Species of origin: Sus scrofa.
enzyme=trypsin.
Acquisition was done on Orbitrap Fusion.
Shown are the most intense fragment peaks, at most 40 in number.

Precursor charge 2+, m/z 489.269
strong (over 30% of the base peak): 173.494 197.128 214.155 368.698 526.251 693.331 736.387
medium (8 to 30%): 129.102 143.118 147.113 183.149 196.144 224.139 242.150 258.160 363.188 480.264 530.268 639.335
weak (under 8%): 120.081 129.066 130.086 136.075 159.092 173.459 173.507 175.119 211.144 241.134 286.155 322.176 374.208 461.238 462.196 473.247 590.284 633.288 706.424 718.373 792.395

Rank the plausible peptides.
QLPIYSEK
Confidence in the match: 0.99

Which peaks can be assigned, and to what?
147.113 y1, 363.188 y3, 526.251 y4, 639.335 y5, 736.387 y6, 368.698 y6^2, 242.150 b2, 129.102 y1-18, 130.086 y1-17, 718.373 y6-18, 224.139 b2-18, 322.176 b3-17, 214.155 a2, 480.264 prec-18^2, 183.149 LP-28 internal, 211.144 LP internal, 374.208 PIY internal, 461.238 PIYS internal, 590.284 PIYSE internal, 136.075 imm. Y

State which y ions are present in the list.
y1, y3, y4, y5 and y6.

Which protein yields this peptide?
Myosin-14 isoform 2 (A0A480HXW9), residues 130 to 137; it is shared, with other genes numbering 25.

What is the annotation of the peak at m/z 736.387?
The signal at m/z 736.387 is annotated y6: the last 6 residues (PIYSEK), charge 1+.

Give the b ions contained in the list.
b2.